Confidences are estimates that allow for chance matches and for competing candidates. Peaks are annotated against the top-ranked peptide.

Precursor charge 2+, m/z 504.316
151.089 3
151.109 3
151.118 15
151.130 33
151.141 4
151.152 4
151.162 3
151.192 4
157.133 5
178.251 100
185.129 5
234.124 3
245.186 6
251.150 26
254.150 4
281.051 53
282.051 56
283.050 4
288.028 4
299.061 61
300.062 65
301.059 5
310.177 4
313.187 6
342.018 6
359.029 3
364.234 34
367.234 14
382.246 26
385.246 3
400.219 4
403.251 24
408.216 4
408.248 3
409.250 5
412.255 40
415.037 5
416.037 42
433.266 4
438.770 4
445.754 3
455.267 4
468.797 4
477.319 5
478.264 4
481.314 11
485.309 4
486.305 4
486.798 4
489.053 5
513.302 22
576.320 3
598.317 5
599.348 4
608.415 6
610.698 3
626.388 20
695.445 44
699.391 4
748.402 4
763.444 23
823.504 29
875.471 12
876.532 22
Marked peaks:
157.133,a2
185.129,b2
245.186,y2
313.187,b3
364.234,y3-H2O
382.246,y3
400.219,b4
403.251,y7-H2O 2+
412.255,y7 2+
438.770,b8 2+
468.797,y8 2+
477.319,y4-H2O
485.309,a5
513.302,b5
608.415,y5
626.388,b6
695.445,y6
763.444,b7
823.504,y7
876.532,b8
Candidate: ALQSLLHLL (confidence 0.99)
Chemical formula: C47H82N12O12 | Theoretical neutral mass: 1006.6175 Da | Explained intensity: 35% | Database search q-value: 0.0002 | Organism: Homo sapiens | Order not fixed by the main ion series: none

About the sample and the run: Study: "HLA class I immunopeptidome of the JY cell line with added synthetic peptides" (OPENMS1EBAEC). The sample was sourced from Homo sapiens. Conditions of this sample: strain: JY cell line. No enzymatic digestion preceded the measurement of these peptides. The fragments were produced by CID.